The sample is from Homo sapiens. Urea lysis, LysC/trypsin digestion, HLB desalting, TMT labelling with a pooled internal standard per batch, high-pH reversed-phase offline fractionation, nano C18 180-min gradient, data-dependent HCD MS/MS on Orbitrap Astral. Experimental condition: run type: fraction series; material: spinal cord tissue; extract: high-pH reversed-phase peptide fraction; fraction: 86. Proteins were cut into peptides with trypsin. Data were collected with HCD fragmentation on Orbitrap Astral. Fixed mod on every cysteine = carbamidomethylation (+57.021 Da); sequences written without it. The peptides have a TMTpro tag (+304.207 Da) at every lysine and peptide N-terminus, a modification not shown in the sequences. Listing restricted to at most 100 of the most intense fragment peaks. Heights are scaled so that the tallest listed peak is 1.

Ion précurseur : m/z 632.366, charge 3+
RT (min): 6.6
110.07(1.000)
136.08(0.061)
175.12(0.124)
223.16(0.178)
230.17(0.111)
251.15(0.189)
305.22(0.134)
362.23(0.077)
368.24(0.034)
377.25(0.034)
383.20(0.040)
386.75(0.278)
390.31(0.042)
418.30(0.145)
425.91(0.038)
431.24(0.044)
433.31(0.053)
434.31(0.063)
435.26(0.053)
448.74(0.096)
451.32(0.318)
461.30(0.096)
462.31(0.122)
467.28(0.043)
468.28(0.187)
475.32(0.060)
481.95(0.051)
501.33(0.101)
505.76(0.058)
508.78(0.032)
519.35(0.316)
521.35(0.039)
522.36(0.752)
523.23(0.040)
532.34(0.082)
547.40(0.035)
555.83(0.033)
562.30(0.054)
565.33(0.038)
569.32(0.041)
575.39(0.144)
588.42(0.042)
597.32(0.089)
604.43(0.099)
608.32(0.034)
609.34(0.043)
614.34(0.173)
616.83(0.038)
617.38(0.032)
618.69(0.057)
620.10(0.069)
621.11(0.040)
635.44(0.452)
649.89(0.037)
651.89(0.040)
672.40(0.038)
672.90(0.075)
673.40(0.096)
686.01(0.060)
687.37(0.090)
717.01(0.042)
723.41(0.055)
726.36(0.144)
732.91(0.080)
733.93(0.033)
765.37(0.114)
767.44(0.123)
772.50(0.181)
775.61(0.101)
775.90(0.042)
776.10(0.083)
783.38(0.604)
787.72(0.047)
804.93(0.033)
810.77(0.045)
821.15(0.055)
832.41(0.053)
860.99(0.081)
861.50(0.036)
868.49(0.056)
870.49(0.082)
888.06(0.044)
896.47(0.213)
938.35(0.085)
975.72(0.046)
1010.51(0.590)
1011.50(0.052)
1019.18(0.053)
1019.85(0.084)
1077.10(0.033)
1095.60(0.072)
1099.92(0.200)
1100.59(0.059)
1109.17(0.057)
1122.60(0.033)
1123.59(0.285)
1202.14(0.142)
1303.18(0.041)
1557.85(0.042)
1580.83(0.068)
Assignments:
110.07  immonium H
522.36  y2
783.38  b4
1010.51  b6
635.44  y3
451.32  y1
1123.59  b7
386.75  y4(2+)
896.47  b5
251.15  IH internal
468.28  b1
772.50  y4
223.16  IH-CO internal
726.36  b3
305.22  tag ion
765.37  b4-H2O
687.37  b9(2+)
597.32  b2
1095.60  a7
136.08  immonium Y
433.31  y1-H2O
569.32  a2
649.89  y9(2+)
Rank 1: YEEGINIHLAK (prob. 99%)
Monoisotopic mass: 1894.0809 Da
Matched intensity: 53%
Protein match: Cleavage stimulation factor subunit 3 (CSTF3, Q12996)
Observed mass: 1894.076 Da